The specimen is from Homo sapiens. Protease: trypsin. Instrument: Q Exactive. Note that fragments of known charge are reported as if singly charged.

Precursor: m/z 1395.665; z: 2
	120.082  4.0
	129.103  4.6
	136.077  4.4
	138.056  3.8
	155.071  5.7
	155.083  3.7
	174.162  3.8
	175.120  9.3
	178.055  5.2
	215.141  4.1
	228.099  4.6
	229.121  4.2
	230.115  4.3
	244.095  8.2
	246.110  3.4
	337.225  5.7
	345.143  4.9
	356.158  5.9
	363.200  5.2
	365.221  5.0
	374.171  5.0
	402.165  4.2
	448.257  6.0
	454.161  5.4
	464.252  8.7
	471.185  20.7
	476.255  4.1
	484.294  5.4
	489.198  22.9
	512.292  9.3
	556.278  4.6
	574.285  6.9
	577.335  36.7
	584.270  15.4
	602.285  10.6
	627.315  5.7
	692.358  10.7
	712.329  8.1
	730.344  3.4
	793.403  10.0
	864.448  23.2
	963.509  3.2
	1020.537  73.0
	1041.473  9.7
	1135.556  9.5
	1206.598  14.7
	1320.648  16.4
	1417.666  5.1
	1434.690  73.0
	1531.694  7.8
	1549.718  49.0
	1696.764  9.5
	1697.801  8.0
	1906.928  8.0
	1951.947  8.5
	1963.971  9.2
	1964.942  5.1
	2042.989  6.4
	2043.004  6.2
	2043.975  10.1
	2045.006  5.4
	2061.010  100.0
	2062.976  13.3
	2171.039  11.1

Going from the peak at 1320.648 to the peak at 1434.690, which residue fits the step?
A difference of 114.042 is observed; it matches asparagine (N), residue mass 114.043.

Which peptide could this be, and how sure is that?
1. SGTQDIQPGPLFN[Deamidated]NNADGVATDITSTR	0.99

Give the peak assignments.
120.082 is imm F, 155.083 is PG internal, 175.120 is y1, 215.141 is IT internal, 228.099 is b3-H2O, 229.121 is DI internal, 230.115 is TQ internal, 244.095 is QD internal, 246.110 is b3, 345.143 is TQD internal, 356.158 is b4-H2O, 363.200 is y3, 365.221 is PGPL internal, 374.171 is b4, 402.165 is GTQD internal, 464.252 is y4, 471.185 is b5-H2O, 489.198 is b5, 512.292 is PGPLF internal, 574.285 is a6, 577.335 is y5, 584.270 is b6-H2O, 602.285 is b6, 627.315 is PGPLFN[Deamidated] internal, 692.358 is y6, 712.329 is b7-H2O, 730.344 is b7, 793.403 is y7, 864.448 is y8, 963.509 is y9, 1020.537 is y10, 1135.556 is y11, 1206.598 is y12, 1320.648 is y13, 1417.666 is y14-NH3, 1434.690 is y14, 1531.694 is y15-H2O, 1549.718 is y15, 1696.764 is y16, 1906.928 is y18, 1963.971 is y19, 2042.989 is y20-H2O, 2043.975 is y20-NH3, 2061.010 is y20, 2171.039 is y21-H2O

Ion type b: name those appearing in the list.
b3, b4, b5, b6 and b7.